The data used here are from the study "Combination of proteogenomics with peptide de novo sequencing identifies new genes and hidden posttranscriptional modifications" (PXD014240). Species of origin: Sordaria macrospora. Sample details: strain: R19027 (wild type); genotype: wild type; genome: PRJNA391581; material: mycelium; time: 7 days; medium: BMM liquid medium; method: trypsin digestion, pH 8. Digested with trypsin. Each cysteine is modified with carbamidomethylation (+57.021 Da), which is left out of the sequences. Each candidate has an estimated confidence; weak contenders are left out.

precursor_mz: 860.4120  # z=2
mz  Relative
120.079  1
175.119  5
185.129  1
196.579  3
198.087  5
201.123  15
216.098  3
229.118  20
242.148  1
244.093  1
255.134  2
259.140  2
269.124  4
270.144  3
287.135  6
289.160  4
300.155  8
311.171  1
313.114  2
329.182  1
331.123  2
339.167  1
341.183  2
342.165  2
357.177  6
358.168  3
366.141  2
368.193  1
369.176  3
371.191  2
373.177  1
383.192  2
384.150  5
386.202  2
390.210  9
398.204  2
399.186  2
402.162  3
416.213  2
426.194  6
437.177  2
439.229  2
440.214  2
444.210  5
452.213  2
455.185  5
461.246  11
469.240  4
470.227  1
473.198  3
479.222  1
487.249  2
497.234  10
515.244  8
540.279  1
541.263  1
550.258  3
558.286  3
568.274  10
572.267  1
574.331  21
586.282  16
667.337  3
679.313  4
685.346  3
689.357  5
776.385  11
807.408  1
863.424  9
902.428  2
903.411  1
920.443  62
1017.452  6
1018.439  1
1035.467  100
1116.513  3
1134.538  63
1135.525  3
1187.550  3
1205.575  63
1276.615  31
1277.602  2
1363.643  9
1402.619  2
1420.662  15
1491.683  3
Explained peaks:
- y1 +R, 175.119
- y2 +N, 289.160
- y3 +T, 390.210
- y4 +A, 461.246
- y5 +L, 574.331
- y6 +D, 689.357
- y7 +S, 776.385
- y8 +S, 863.424
- y9 +G, 920.443
- y10 +D, 1035.467
- y11 +V, 1134.538
- y12 +A, 1205.575
- y13 +A, 1276.615
- y14 +S, 1363.643
- y15 +G, 1420.662
- b2 +DL, 229.118
- b3 +A, 300.155
- b4 +G, 357.177
- b5 +S, 444.210
- b6 +A, 515.244
- b7 +A, 586.282
- b8 +V, 685.346
- y9-H2O, 902.428
- y9-NH3, 903.411
- y9-NH3++, 452.213
- y10-H2O, 1017.452
- y10-NH3, 1018.439
- b4-H2O, 339.167
- b5-H2O, 426.194
- b6-H2O, 497.234
- b7-H2O, 568.274
- b8-H2O, 667.337
- a2, 201.123
- a4, 329.182
- a5, 416.213
- a6, 487.249
- a7, 558.286
- internal-LA, 185.129
- internal-TN-H2O, 198.087
- internal-TN, 216.098
- internal-LAG, 242.148
- internal-ATN-H2O, 269.124
- internal-ATN, 287.135
Interpretation: DLAGSAAVDGSSDLATNR
How sure: very strong, 99%
Elemental formula: C68H114N22O30; Theoretical neutral mass: 1718.8071 Da; Mass error: +1.4 ppm; Bond coverage: 16 of 17; Species: Sordaria macrospora; Precursor neutral mass: 1718.809 Da; Residues whose order the peaks leave open: D1-L2